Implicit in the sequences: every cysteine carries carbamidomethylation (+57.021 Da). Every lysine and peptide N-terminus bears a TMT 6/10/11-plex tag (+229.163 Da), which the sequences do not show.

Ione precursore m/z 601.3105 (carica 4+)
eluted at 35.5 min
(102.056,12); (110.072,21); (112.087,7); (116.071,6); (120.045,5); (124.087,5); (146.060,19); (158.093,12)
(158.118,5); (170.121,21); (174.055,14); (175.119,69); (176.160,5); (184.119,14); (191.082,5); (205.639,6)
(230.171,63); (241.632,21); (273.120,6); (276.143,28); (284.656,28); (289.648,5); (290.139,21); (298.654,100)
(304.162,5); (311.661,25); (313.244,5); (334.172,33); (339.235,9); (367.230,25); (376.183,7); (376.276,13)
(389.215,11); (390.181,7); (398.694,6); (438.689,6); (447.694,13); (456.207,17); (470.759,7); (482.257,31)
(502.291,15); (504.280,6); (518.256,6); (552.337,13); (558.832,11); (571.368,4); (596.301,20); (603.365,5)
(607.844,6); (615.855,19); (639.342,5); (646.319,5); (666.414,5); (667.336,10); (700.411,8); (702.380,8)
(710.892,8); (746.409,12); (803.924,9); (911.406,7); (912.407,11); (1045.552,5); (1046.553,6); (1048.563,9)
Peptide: HDNAEDAW[Trp->Kynurenin]NLKQEVDR
Confidence: probable, 90%
Competing matches: none
Calculated monoisotopic mass: 2401.2028 Da
Backbone bonds with an ion: 14 of 15
From protein: Leucine-rich PPR motif-containing protein, mitochondrial (Lrpprc, Q6PB66)
Measured neutral mass: 2401.213 Da
Order not shown by the fragments: V14-D15
Identified fragments: 102.056: imm(E), 110.072: imm(H), 112.087: imm(R-NH3), 158.093: y1-NH3, 175.119: y1, 184.119: b1(2+), 230.171: cleaved tag, 241.632: b2(2+), 273.120: y2-NH3, 289.648: b3-H2O(2+), 290.139: b3-NH3(2+), 298.654: b3(2+), 334.172: b4(2+), 339.235: a1, 367.230: b1, 389.215: y3, 390.181: b5-NH3(2+), 398.694: b5(2+), 447.694: b6-NH3(2+), 456.207: b6(2+), 482.257: b2, 502.291: y6(2+), 518.256: y4, 558.832: y7(2+), 596.301: b3, 615.855: y8(2+), 639.342: a4, 646.319: y5, 667.336: b4, 702.380: y9-NH3(2+), 710.892: y9(2+), 746.409: y10(2+), 803.924: y11(2+), 911.406: b6

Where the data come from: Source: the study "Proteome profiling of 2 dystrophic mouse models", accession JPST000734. Source species: Mus musculus. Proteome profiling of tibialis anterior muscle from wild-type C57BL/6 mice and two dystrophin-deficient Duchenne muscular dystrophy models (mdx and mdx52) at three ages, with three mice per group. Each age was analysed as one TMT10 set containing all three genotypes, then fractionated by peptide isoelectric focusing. Sample details: strain: C57BL/6 background; material: tibialis anterior muscle; health: mixed: healthy and Duchenne muscular dystrophy models; time: 16 weeks of age; multiplexed genotypes: wild type, mdx, mdx52 (3 mice each); fraction: IEF fraction 43. Digestion: trypsin. The peptide ions were fragmented by HCD; the mass spectrometer was Q Exactive.